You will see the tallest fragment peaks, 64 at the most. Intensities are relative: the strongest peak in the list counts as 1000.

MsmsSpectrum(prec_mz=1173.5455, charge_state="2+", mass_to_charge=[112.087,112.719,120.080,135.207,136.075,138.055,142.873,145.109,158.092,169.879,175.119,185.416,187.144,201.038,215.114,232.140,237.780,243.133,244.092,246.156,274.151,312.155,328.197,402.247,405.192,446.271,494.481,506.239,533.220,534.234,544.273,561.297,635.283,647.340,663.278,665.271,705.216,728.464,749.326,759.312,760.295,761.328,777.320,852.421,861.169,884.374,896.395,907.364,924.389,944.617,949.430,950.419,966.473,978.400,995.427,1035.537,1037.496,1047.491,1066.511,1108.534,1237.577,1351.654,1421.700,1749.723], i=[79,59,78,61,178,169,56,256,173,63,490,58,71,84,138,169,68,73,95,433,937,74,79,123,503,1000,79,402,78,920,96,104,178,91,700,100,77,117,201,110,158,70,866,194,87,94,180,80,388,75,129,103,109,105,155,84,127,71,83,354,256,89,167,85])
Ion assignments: y1 +R (175.119), y2 +G (232.140), y4 +TI (446.271), y5 +D (561.297), y7 +YQ (852.421), y8 +N (966.473), y9 +A (1037.496), y10 +A (1108.534), y13 +ALE (1421.700), b1 +(+144.10)-E (274.151), b2 +M (405.192), b3 +E (534.234), b4 +E (663.278), b5 +N (777.320), b6 +F (924.389), b7 +A (995.427), y1-NH3 (158.092), y2-NH3 (215.114), y3-NH3 (328.197), y5-NH3 (544.273), y8-NH3 (949.430), b5-H2O (759.312), b5-NH3 (760.295), b6-NH3 (907.364), b7-NH3 (978.400), a1 (246.156), a3 (506.239), a4 (635.283), a5 (749.326), a6 (896.395), internal-LE (243.133), internal-EN (244.092), immonium R-NH3 (112.087), immonium F (120.080), immonium Y (136.075), tag ion (145.109)
Likeliest peptide: (+144.10)-EMEENFALEAANYQDTIGR picked at isotope +1 (highly likely, 90%)
PTMs: an iTRAQ 4-plex tag on the N-terminus
Stretches of unproven order: L8-E9, Y13-Q14, T16-I17

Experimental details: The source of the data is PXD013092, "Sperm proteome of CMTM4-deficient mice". The sample derives from Mus musculus. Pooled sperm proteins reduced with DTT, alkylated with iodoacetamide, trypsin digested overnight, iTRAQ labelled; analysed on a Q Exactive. Experimental condition: material: sperm; itraq mix: Cmtm4 knockout and wild type. The proteins underwent trypsin digestion. These spectra were measured on Q Exactive.